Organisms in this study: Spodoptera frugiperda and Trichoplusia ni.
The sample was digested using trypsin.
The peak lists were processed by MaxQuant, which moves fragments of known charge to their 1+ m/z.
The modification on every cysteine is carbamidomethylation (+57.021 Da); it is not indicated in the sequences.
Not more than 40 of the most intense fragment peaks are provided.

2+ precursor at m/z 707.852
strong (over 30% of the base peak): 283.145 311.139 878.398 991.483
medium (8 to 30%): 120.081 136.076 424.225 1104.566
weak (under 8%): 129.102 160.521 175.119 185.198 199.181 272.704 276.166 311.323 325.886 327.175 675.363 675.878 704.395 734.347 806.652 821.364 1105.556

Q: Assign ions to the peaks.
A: 175.119 y1, 276.166 y2, 734.347 y6, 821.364 y7, 878.398 y8, 991.483 y9, 1104.566 y10, 311.139 b2, 424.225 b3, 283.145 a2, 120.081 imm(F), 136.076 imm(Y)

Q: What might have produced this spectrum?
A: FYLIGSNNTETR, probability 0.99

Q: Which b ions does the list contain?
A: b2 and b3.